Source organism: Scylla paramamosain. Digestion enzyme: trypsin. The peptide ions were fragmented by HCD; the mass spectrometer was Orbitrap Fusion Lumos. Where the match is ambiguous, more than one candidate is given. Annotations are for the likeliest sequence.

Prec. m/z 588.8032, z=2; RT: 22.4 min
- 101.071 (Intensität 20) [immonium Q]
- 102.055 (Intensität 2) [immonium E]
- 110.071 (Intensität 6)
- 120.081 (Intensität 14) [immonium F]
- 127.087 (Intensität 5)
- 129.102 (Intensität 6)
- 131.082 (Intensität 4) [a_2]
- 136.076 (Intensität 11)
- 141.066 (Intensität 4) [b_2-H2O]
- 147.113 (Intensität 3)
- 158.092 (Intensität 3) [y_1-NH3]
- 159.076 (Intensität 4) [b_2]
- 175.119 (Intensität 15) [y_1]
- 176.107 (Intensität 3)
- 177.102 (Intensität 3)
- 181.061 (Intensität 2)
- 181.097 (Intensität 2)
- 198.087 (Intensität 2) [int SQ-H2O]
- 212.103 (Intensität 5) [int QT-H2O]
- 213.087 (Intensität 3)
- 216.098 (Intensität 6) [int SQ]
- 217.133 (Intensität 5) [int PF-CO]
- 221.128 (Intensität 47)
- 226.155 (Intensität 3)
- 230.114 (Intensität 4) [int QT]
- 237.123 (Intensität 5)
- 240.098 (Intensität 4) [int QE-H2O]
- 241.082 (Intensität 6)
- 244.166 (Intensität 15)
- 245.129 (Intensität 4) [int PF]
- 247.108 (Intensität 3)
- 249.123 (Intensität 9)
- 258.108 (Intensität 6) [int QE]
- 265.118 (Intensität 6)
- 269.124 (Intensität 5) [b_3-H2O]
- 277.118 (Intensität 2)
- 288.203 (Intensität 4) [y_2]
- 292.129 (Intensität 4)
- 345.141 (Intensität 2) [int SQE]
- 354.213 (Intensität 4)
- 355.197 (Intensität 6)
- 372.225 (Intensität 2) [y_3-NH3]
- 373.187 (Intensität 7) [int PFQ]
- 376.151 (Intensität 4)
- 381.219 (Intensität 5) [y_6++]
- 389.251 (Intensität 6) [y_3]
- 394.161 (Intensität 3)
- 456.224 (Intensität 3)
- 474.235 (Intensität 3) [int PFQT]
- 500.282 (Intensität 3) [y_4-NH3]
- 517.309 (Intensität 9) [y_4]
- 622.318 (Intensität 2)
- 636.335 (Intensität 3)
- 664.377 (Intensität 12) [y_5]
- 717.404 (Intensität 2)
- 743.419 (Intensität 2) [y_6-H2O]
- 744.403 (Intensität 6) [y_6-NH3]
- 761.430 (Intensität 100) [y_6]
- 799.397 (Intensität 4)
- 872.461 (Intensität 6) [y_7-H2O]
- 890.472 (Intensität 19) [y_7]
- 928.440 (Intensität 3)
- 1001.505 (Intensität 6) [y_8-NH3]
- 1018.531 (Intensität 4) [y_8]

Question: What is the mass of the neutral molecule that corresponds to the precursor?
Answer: It comes to 1175.592 Da, via (m/z − 1.00728) × 2.

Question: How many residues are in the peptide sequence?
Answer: 10 residues.

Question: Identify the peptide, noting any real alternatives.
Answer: ASQEPFQTLR 0.99